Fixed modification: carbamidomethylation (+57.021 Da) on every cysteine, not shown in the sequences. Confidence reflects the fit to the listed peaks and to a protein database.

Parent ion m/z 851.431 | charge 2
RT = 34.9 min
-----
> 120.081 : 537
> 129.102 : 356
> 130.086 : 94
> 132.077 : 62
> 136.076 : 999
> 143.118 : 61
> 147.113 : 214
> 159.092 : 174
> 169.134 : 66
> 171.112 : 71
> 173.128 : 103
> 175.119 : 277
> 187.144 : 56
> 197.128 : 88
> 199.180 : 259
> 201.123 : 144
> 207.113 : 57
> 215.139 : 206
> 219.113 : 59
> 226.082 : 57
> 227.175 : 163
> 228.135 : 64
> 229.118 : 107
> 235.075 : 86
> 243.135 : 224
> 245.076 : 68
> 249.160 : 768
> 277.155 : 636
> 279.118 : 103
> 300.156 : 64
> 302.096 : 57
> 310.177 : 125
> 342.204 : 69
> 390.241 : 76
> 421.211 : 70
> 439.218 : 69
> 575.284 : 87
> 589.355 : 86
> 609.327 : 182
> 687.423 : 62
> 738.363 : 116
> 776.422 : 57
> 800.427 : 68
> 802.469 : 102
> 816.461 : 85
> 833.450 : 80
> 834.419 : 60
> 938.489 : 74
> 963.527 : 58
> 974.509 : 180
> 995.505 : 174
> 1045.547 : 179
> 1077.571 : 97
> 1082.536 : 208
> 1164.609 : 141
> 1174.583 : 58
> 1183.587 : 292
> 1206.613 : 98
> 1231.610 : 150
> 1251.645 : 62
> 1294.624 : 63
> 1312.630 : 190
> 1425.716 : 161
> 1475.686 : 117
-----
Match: YLLETSGSLEGLEYK
Confidence: 0.99
PTMs: none
Elemental formula: C77H120N16O27
Calculated monoisotopic mass: 1700.8509 Da
Backbone bonds with an ion: 11 of 14
Neutral mass: 1700.847 Da
Annotation:
-----
> 120.081 : 537 [unassigned]
> 129.102 : 356 [y1-H2O]
> 130.086 : 94 [y1-NH3]
> 132.077 : 62 [unassigned]
> 136.076 : 999 [immonium Y]
> 143.118 : 61 [internal-GL-CO]
> 147.113 : 214 [y1]
> 159.092 : 174 [unassigned]
> 169.134 : 66 [unassigned]
> 171.112 : 71 [internal-GL]
> 173.128 : 103 [internal-SL-CO]
> 175.119 : 277 [unassigned]
> 187.144 : 56 [unassigned]
> 197.128 : 88 [unassigned]
> 199.180 : 259 [internal-LL-CO]
> 201.123 : 144 [internal-SL]
> 207.113 : 57 [unassigned]
> 215.139 : 206 [internal-LE-CO]
> 219.113 : 59 [unassigned]
> 226.082 : 57 [unassigned]
> 227.175 : 163 [internal-LL]
> 228.135 : 64 [unassigned]
> 229.118 : 107 [unassigned]
> 235.075 : 86 [unassigned]
> 243.135 : 224 [internal-LE]
> 245.076 : 68 [unassigned]
> 249.160 : 768 [a2]
> 277.155 : 636 [b2]
> 279.118 : 103 [unassigned]
> 300.156 : 64 [internal-LEG]
> 302.096 : 57 [unassigned]
> 310.177 : 125 [y2]
> 342.204 : 69 [unassigned]
> 390.241 : 76 [b3]
> 421.211 : 70 [y3-H2O]
> 439.218 : 69 [y3]
> 575.284 : 87 [unassigned]
> 589.355 : 86 [unassigned]
> 609.327 : 182 [y5]
> 687.423 : 62 [unassigned]
> 738.363 : 116 [y6]
> 776.422 : 57 [unassigned]
> 800.427 : 68 [unassigned]
> 802.469 : 102 [unassigned]
> 816.461 : 85 [unassigned]
> 833.450 : 80 [y7-H2O]
> 834.419 : 60 [y7-NH3]
> 938.489 : 74 [y8]
> 963.527 : 58 [unassigned]
> 974.509 : 180 [unassigned]
> 995.505 : 174 [y9]
> 1045.547 : 179 [unassigned]
> 1077.571 : 97 [unassigned]
> 1082.536 : 208 [y10]
> 1164.609 : 141 [unassigned]
> 1174.583 : 58 [unassigned]
> 1183.587 : 292 [y11]
> 1206.613 : 98 [unassigned]
> 1231.610 : 150 [unassigned]
> 1251.645 : 62 [unassigned]
> 1294.624 : 63 [y12-H2O]
> 1312.630 : 190 [y12]
> 1425.716 : 161 [y13]
> 1475.686 : 117 [unassigned]
-----

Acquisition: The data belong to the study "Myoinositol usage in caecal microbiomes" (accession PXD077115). Sample origin: Gallus gallus. The sample: material: enrichment culture cell pellet from caecal digesta; treatment: 13C-labelled myo-inositol, 1 mM; dose: 1 mM; time: 8 hour incubation; medium: anaerobic minimal medium, 39 °C. Digested with trypsin. The instrument was Q Exactive HF, and the fragmentation method was HCD.